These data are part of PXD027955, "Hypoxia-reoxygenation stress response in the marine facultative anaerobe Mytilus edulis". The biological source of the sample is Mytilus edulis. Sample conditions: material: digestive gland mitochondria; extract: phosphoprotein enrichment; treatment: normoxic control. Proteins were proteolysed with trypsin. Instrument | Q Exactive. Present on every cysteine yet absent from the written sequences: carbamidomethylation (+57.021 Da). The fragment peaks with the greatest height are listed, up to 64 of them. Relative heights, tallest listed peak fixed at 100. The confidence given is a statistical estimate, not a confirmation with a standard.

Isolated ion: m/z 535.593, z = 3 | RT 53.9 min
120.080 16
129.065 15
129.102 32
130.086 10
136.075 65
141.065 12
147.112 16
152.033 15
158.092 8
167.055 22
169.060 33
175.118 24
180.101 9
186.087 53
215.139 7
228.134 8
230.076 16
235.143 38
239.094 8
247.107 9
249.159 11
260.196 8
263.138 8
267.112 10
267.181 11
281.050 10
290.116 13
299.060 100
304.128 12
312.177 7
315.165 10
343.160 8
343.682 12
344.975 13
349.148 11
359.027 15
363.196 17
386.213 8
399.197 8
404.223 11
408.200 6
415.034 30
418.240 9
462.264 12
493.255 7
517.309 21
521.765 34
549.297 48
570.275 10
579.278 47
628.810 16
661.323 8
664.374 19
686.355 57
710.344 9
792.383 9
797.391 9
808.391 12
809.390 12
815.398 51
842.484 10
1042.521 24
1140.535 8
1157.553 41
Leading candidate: GQYVN(+0.98)GGIEHSVTSR
Estimated probability: 0.99
Modified residues: deamidation on N5 | Molecular formula: C67H105N21O25 | Backbone bonds with an ion: 11 of 14 | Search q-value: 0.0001 | Protein: PEX11B (MEDL_18289, A0A8S3R3V8) | Position in protein: 106-120 | Order not fixed by the main ion series: G1-Q2, G7-I8, T13-S14
Identified fragments: 136.075 = immonium Y, 686.355 = y6, 186.087 = b2, 815.398 = y7, 549.297 = y5, 579.278 = y11++, 1157.553 = y11, 235.143 = int YV-CO, 521.765 = y10++, 169.060 = b2-NH3, 1042.521 = y10, 175.118 = y1, 363.196 = y3, 628.810 = y12++, 230.076 = int N(+0.98)GG, 343.682 = y6++, 462.264 = y4, 349.148 = b3, 570.275 = y11-H2O++, 797.391 = y7-H2O, 710.344 = y13++, 263.138 = int YV, 399.197 = y7-H2O++, 158.092 = a2, 228.134 = int GGI, 343.160 = int N(+0.98)GGI, 493.255 = y9++, 408.200 = y7++